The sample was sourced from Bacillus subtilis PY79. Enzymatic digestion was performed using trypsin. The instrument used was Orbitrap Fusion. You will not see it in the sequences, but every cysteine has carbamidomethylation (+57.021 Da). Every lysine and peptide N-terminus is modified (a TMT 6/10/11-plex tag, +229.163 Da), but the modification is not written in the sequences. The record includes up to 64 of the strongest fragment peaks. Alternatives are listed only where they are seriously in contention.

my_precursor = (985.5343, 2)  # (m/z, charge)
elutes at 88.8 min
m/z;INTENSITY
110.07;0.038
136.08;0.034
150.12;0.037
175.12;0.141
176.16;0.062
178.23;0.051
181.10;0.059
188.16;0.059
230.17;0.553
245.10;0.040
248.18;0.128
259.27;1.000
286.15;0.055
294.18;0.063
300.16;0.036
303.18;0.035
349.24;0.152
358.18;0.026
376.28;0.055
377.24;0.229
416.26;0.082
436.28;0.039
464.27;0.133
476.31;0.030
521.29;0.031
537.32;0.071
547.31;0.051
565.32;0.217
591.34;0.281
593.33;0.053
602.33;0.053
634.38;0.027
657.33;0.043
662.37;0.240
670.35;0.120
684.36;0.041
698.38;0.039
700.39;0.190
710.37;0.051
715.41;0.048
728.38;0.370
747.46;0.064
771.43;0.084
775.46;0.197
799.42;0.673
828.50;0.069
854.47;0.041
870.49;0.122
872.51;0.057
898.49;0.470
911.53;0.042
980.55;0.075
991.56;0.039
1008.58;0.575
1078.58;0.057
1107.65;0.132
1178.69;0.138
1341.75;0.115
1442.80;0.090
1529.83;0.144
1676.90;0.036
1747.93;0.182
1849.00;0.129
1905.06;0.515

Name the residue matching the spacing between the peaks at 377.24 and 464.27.
The two peaks differ by 87.03; this matches serine (S), residue mass 87.03.

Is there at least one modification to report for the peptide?
Yes, modified as follows: oxidation on M8.

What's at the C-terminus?
Arginine, symbol R.

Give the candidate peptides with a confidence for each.
FSTYAVPM(ox)IIGEIQR [near certain]

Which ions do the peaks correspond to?
799.42 b5
1008.58 y9-CH4SO
230.17 tag ion
898.49 b6
728.38 b4
377.24 b1
565.32 b3
700.39 a4
349.24 a1
1529.83 y14-CH4SO
175.12 y1
1178.69 y11-CH4SO
464.27 b2
1107.65 y10-CH4SO
870.49 a6
1341.75 y12-CH4SO
1442.80 y13-CH4SO
771.43 a5
416.26 y3
537.32 a3
828.50 y7
1078.58 b8-CH4SO
286.15 y2-NH3
602.33 y5
547.31 b3-H2O
710.37 b4-H2O
715.41 y6
657.33 int. PM(ox)IIGE
911.53 y8-CH4SO
436.28 a2
698.38 y6-NH3
300.16 int. IGE
303.18 y2
136.08 Imm-Y
358.18 int. PM(ox)I

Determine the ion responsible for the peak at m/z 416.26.
m/z 416.26: y3, the last 3 residues (IQR), charge 1+.

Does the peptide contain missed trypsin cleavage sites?
No.

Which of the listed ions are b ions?
b1, b2, b3, b4, b5 and b6.